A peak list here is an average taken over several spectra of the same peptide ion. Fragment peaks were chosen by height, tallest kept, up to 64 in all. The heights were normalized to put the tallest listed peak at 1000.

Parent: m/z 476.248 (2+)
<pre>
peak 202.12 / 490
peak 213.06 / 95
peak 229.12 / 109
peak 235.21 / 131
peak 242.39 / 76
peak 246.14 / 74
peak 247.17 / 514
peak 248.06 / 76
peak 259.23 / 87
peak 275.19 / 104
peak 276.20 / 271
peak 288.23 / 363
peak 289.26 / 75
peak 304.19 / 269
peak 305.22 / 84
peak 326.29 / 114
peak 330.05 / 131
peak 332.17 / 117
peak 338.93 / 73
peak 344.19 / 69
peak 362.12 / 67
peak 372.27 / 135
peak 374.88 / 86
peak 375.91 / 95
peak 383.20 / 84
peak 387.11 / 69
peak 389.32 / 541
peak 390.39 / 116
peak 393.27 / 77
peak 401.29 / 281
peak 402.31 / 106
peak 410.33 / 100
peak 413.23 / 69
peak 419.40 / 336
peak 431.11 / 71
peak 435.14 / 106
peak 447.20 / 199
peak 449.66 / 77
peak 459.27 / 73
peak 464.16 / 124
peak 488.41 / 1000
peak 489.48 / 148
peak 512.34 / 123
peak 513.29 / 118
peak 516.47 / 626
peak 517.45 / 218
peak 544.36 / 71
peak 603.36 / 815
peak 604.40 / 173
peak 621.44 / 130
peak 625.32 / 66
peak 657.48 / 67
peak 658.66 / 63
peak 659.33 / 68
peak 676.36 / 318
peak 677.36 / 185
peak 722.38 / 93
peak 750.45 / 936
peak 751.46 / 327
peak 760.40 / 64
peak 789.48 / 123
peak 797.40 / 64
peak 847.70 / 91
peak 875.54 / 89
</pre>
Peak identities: y4+ 488.41 | y6+ 750.45 | y5+ 603.36 | y3+ 389.32 | b2+ 202.12 | y6+ 13C 751.46 | b6+ 676.36 | y2+ 276.20 | b4-NH3+ 447.20 | b6+ 13C 677.36 | y5+ 13C 604.40 | y4+ 13C 489.48 | y3-NH3+ 372.27 | b4+ 464.16 | b3-NH3+ 332.17 | y3+ 13C 390.39 | y6++ 375.91 | b6-NH3+ 659.33 | b7-NH3+ 760.40
Possible identities:
- SNFDVLTR (secure)
Bonds covered: 5 of 7
Protein: Uncharacterized transcriptional regulator YjhU (yjhU, P39356)
Location: 205-212
Order not fixed by the main ion series: S1-N2, T7-R8

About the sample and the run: Origin (species): Escherichia coli. Fragmented by HCD. Expect fragment mass errors of up to 0.5 m/z.